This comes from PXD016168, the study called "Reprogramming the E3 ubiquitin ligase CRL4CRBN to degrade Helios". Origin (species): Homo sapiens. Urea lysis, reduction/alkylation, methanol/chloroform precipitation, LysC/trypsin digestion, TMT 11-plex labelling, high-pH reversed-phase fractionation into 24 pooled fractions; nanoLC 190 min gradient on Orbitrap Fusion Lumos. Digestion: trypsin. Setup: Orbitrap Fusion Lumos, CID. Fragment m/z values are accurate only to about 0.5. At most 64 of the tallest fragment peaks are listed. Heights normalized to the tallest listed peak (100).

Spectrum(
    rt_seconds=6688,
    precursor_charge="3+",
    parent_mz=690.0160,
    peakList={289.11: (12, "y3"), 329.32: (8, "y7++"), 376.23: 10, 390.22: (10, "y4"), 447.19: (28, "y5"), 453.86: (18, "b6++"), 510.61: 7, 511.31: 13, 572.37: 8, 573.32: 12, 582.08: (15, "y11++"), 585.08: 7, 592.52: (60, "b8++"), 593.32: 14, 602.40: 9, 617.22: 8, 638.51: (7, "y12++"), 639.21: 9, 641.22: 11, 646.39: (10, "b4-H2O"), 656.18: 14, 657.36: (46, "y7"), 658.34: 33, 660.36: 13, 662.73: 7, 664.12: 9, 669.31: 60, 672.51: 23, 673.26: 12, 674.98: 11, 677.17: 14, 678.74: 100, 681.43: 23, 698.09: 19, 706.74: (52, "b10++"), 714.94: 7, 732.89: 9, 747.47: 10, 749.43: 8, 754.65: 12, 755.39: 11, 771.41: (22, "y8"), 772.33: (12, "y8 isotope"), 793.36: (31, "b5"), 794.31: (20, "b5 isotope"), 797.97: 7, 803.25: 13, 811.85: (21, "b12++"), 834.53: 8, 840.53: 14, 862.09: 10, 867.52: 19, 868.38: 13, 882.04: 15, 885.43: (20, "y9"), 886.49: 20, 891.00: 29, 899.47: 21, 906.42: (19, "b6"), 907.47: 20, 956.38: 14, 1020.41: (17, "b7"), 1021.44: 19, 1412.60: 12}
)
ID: (tmt)-SFEAEINYNNPLGTGGR
Est. probability: 99%
Modified residues: a TMT 6/10/11-plex tag on the N-terminus | Elemental formula: C87[13C]4H139N24[15N]O30 | Theoretical neutral mass: 2067.0224 Da | Error: +1.8 ppm | Bond coverage: 9 of 16 | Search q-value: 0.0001 | Taxon: Homo sapiens | Measured neutral mass: 2067.026 Da